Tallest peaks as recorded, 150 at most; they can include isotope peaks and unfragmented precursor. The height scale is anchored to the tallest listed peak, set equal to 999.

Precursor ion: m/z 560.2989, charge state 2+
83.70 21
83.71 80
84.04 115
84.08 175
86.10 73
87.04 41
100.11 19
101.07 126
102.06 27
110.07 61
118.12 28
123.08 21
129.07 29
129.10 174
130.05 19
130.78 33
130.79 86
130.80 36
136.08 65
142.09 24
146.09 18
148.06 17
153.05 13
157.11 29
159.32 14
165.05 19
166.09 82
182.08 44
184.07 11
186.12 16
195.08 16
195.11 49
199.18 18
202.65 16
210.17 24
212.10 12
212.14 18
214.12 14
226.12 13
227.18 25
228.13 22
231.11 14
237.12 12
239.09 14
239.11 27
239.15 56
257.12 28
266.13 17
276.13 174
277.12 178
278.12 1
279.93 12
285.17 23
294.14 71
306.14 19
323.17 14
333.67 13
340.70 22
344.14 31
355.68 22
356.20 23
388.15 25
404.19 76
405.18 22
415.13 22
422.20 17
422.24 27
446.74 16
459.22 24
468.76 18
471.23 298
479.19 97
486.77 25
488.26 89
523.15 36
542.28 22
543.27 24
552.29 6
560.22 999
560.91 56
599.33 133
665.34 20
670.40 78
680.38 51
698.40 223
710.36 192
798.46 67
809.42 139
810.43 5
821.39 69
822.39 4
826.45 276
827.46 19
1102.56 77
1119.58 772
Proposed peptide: RQADKVQQF
Est. probability: 99%
Calculated monoisotopic mass: 1118.5833 Da; Intensity explained: 37%; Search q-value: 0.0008; Protein match: Phosphorylase b kinase regulatory subunit beta (PHKB, Q93100); Taxon: Homo sapiens; Residues the ladder does not order: R1-Q2
Fragment matches:
ion	m/z
y1	166.09
y2	294.14
y3	422.20
b2	285.17
b3	356.20
b4	471.23
b5	599.33
b6	698.40
b7	826.45
y2-H2O	276.13
y2-NH3	277.12
y3-H2O	404.19
y3-NH3	405.18
b6-H2O	680.38
b6-H2O(2+)	340.70
b7-NH3	809.42
b8-H2O(2+)	468.76
a6	670.40
a7	798.46
immonium Q-NH3	84.04
immonium K-NH3	84.08
immonium Q	101.07
y2-NH3+i	278.12
b7-NH3+i	810.43
b7+i	827.46

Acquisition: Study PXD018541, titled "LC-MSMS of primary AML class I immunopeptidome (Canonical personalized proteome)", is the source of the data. Sample source (organism): Homo sapiens. The sample: material: leukemic blasts; clinical group: acute myeloid leukemia; extract: MHC class I peptides. Undigested sample; no protease applied. Analysis was carried out on Q Exactive HF.